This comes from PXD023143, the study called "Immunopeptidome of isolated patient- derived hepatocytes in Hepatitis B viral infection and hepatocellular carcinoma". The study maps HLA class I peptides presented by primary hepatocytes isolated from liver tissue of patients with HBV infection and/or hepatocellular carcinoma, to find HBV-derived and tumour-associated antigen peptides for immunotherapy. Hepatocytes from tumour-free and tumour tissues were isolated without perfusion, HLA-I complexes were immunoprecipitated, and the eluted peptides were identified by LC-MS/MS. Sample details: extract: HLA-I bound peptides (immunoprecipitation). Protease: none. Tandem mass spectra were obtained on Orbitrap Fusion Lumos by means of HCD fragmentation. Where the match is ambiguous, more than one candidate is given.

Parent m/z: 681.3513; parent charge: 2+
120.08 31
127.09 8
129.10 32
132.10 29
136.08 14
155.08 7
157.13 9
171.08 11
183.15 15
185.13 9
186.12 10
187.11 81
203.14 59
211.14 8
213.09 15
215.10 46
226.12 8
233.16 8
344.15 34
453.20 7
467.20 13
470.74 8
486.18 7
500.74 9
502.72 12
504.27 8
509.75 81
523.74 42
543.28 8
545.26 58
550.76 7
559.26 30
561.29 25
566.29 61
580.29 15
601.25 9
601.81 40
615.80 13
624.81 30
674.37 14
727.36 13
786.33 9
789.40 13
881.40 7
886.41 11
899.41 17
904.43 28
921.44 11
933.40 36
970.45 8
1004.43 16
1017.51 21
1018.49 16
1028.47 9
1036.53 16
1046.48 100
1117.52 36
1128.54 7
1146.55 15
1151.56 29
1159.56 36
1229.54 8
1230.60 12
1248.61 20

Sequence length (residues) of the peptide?
The peptide is 13 residues long.

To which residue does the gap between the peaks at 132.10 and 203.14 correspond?
Spacing 71.04 -> alanine (A), residue mass 71.04.

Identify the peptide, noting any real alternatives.
IPDGSEKGDFIAL [firm]

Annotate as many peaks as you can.
- imm. F, 120.08
- y1, 132.10
- a2, 183.15
- y2-H2O, 185.13
- y2, 203.14
- b2, 211.14
- int PDGSE, 486.18
- b10++, 523.74
- b11++, 580.29
- b12++, 615.80
- y12++, 624.81
- b7, 727.36
- b9-H2O, 881.40
- b9, 899.41
- a10, 1018.49
- b10-H2O, 1028.47
- y10, 1036.53
- b10, 1046.48
- y11, 1151.56
- b11, 1159.56
- b12, 1230.60
- y12, 1248.61

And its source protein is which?
Hexokinase-1 (HK1, P19367), residues 71 to 83.